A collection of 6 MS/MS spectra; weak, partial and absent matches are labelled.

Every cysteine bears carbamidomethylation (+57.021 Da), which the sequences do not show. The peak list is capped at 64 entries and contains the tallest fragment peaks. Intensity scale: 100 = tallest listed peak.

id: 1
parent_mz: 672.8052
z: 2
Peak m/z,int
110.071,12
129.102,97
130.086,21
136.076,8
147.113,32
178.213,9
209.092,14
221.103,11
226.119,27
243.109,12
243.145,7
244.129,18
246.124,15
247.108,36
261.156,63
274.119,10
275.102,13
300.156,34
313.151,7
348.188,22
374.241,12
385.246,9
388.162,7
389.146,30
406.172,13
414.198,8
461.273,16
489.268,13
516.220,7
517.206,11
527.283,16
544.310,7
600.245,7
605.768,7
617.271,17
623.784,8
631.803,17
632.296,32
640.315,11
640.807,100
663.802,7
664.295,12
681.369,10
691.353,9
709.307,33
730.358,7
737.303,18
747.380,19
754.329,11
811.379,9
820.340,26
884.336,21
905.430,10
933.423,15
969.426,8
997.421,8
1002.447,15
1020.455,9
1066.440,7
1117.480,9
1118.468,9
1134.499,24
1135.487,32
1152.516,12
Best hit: no reliable match

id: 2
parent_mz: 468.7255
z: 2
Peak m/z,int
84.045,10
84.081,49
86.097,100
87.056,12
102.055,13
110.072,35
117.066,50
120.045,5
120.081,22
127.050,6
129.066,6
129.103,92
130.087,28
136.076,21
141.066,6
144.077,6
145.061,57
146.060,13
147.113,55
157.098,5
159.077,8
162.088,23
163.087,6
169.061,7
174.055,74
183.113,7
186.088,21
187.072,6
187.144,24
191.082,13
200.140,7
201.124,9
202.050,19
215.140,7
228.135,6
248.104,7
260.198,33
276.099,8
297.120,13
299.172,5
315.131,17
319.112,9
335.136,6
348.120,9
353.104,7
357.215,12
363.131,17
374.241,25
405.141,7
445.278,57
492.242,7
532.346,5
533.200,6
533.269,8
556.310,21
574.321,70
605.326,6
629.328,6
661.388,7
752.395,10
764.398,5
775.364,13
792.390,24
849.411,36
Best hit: no confident match

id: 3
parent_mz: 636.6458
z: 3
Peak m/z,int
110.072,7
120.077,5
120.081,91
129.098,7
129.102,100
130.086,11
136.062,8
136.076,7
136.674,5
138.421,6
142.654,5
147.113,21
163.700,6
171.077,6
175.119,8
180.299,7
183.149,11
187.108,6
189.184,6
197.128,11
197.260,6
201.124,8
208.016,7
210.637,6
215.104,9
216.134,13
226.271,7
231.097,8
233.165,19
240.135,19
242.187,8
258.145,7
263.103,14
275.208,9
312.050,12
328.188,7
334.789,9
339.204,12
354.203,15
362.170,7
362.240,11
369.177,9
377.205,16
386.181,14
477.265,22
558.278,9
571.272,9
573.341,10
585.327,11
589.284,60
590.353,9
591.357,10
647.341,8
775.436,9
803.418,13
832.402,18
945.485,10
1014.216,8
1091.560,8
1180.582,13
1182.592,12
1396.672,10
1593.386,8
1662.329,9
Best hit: no confident match

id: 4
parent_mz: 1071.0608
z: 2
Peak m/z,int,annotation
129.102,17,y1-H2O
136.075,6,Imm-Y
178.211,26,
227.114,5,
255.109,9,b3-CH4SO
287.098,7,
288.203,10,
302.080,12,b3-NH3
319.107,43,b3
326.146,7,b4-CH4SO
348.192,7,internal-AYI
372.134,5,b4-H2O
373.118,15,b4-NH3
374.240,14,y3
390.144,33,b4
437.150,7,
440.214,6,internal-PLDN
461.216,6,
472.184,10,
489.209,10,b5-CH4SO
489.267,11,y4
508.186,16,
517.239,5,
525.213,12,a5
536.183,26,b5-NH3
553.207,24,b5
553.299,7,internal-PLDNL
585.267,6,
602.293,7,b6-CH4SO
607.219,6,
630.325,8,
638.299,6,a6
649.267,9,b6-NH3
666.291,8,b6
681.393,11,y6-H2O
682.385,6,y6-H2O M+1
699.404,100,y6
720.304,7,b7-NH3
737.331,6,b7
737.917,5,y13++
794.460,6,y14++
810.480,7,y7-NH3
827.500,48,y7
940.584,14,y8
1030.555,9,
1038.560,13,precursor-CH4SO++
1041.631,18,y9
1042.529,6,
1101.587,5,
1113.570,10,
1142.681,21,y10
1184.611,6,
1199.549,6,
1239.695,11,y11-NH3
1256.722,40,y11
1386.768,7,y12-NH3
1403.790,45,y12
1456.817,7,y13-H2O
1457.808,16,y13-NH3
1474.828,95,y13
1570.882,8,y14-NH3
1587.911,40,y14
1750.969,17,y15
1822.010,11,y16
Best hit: NGM[Oxidation]AYIAFNTTIKPLDNLK isolated at M+1
How sure: 99%
Modified residues: oxidation on M3; Formula: C96H154N24O29S; Intensity explained: 85%; Stretches of unproven order: N1-M3, P14-L15, N17-K19

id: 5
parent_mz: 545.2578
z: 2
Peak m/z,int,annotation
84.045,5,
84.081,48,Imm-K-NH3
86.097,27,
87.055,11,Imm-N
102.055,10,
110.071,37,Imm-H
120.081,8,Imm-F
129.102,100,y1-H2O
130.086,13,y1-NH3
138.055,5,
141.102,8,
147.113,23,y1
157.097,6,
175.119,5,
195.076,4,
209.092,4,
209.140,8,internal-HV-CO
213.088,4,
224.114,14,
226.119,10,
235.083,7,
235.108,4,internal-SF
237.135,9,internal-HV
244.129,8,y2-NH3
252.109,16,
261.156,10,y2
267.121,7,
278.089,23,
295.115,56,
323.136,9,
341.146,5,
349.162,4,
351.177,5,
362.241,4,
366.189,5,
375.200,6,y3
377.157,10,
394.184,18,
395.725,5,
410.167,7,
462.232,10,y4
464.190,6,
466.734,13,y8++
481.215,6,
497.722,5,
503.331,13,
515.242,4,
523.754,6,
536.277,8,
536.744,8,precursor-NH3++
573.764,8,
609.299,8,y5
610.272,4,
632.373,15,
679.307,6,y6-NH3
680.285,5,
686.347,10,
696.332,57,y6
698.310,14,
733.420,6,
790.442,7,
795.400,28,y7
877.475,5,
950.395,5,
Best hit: [Acetyl]-N[Deamidated]HVSFSNNK
How sure: 90%
Modified residues: acetylation on the N-terminus and deamidation on N1; Formula: C46H68N14O17; Intensity explained: 50%; Stretches of unproven order: none

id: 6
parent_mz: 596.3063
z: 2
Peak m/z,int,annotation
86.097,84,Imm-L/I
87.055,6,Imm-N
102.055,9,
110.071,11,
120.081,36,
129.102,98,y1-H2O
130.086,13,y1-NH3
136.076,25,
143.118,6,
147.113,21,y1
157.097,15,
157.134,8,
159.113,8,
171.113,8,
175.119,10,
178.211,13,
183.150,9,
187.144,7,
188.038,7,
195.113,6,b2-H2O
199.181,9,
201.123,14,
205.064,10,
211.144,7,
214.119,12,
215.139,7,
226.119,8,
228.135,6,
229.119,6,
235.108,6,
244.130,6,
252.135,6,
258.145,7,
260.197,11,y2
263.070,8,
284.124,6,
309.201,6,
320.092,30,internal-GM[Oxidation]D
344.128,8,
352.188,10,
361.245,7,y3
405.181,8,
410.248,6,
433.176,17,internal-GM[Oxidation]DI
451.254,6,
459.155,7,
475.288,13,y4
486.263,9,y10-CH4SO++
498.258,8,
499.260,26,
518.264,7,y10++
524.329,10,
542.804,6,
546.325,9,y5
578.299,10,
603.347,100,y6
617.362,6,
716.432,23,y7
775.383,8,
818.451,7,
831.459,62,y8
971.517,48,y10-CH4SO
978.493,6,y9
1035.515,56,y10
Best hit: [Acetyl]-IGM[Oxidation]DIGANTLK isolated at M+1
How sure: 90%
Modified residues: acetylation on the N-terminus and oxidation on M3; Formula: C50H87N13O18S; Intensity explained: 60%; Stretches of unproven order: none

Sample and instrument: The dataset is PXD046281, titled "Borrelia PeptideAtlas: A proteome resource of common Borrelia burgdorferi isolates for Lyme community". This sample is of Borreliella burgdorferi origin. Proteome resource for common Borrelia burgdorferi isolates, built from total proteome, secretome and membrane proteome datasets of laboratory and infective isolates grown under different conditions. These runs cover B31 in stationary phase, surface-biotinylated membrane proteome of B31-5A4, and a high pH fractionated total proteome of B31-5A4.